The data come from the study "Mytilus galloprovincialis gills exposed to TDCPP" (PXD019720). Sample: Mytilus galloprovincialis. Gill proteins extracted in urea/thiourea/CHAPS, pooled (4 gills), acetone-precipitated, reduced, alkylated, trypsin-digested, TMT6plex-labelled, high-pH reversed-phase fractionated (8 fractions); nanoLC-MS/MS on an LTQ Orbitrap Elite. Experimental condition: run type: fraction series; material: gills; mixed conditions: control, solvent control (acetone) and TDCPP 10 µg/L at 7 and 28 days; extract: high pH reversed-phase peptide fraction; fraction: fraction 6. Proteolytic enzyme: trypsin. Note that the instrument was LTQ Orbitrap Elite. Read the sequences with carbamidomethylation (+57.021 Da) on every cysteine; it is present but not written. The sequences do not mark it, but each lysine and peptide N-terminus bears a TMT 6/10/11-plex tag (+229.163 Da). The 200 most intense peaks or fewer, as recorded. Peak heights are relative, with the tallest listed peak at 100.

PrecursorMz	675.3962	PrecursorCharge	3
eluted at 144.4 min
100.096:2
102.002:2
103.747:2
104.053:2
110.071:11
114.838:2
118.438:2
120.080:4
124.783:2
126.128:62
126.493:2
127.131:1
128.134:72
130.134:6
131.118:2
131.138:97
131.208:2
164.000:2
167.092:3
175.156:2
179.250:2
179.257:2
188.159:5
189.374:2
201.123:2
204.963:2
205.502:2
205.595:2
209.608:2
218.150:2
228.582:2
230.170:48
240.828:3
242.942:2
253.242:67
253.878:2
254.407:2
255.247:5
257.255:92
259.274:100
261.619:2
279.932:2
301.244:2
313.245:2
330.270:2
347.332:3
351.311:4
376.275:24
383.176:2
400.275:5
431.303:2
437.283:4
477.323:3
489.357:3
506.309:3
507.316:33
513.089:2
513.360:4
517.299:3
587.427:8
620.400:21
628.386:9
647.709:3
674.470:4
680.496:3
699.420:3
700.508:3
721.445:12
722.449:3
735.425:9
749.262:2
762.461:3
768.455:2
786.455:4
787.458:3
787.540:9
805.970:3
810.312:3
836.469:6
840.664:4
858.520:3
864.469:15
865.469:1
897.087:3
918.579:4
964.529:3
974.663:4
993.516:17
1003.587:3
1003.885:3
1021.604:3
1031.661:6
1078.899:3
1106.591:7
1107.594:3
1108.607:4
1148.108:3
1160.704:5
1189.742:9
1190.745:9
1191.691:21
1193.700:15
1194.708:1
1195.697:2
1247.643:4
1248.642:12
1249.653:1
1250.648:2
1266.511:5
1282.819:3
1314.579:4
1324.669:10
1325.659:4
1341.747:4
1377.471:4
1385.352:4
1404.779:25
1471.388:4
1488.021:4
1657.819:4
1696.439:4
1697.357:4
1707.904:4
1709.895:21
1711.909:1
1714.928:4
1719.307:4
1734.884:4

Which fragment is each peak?
y1 +K at 376.275; y2 +M at 507.316; y3 +I at 620.400; y4 +D at 735.425; y5 +E at 864.469; y6 +E at 993.516; y7 +L at 1106.591; y9 +SM at 1324.669; b1 +K at 587.427; b2 +I at 700.508; b3 +S at 787.540; b4 +M at 918.579; b5 +L at 1031.661; b6 +E at 1160.704; b8 +ED at 1404.779; imm(M) at 104.053; whole tag at 230.170; tag reporter at 126.128; tag reporter at 127.131; tag reporter at 128.134; tag reporter at 130.134; tag reporter at 131.138; y5 iso1 at 865.469; y7 iso1 at 1107.594

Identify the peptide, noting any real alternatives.
KISMLEEDIMK
How sure: firm, 99%

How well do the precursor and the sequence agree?
theoretical_mz=675.3961; error=+0.1 ppm.